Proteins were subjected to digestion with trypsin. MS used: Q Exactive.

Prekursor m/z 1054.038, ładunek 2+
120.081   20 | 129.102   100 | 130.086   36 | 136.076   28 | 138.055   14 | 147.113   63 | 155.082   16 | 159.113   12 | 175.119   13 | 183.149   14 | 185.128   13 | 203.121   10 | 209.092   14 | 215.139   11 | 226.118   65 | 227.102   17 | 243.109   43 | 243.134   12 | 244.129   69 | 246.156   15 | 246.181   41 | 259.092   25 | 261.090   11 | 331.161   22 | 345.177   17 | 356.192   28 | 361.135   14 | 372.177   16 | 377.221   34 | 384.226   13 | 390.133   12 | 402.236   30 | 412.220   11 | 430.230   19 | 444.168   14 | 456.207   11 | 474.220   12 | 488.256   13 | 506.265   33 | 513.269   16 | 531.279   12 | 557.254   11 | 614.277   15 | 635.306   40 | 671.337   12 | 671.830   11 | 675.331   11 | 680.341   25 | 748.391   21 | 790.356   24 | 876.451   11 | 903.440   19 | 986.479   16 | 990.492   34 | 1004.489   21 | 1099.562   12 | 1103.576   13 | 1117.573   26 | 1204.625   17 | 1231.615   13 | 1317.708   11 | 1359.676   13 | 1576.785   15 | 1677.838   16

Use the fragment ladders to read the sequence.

The 2+ precursor ion, m/z 1054.038, has neutral mass 2106.061 Da.

In the y series, reading runs from the C-terminus and begins at water plus a proton (19.018):
y1 147.113: +128.095 = K
y2 246.181: +99.068 = V
y3 377.221: +131.040 = M
y4 506.265: +129.044 = E
y5 635.306: +129.041 = E
y6 748.391: +113.085 = L/I
y7 876.451: +128.060 = Q
y8 990.492: +114.041 = N
y9 1103.576: +113.084 = L/I
y10 1204.625: +101.049 = T
y11 1317.708: +113.083 = L/I
y? 1576.785: +259.077 = an unread stretch
y? 1677.838: +101.053 = T
Mass difference, last y ion to MH+: 429.23 = an unread stretch

In the b series, reading runs from the N-terminus and begins at a proton (1.007):
b2 244.129: +243.122 = a gap (could be D + K, or R + S, in either order)
b3 331.161: +87.032 = S
b4 430.230: +99.069 = V
b5 531.279: +101.049 = T
b7 675.331: +144.052 = a gap (could be G + S, in either order)
b8 790.356: +115.025 = D
b9 903.440: +113.084 = L/I
b10 1004.489: +101.049 = T
b11 1117.573: +113.084 = L/I
b12 1231.615: +114.042 = N
b13 1359.676: +128.061 = Q

Putting the steps together: [243.122 Da]SVT[144.052 Da]DLTLNQLEEMVK. This is not a full sequence. L is written for L/I.

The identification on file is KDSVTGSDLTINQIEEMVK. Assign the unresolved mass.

243.122 Da is KD, whose residues add up to 243.122.
144.052 Da is GS, whose residues add up to 144.053.
Calculated mass 2106.051 Da; observed 2106.061 Da.

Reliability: 0.99
Assigned peaks: 129.10 y1-H2O; 244.13 b2; 226.12 b2-H2O; 147.11 y1; 243.11 internal NQ; 246.18 y2; 635.31 y5; 130.09 y1-NH3; 990.49 y8; 377.22 y3; 506.27 y4; 402.24 a4; 356.19 internal INQ; 1117.57 b11; 259.09 internal EE; 680.34 b13++; 790.36 b8; 331.16 b3; 1004.49 b10; 748.39 y6; 430.23 b4; 903.44 b9; 1204.63 y10; 227.10 b2-NH3; 345.18 internal SVTG; 986.48 b10-H2O; 513.27 b5-H2O; 372.18 internal IEE; 1677.84 y15; 1576.79 y14; 361.14 internal TGSD; 1231.62 b12; 1103.58 y9; 488.26 y4-H2O; 1359.68 b13; 390.13 internal EEM; 1099.56 b11-H2O; 243.13 internal IE; 531.28 b5; 671.34 b13-H2O++; 675.33 b7; 412.22 b4-H2O; 261.09 internal EM; 671.83 b13-NH3++; 1317.71 y11; 215.14 internal LT; 876.45 y7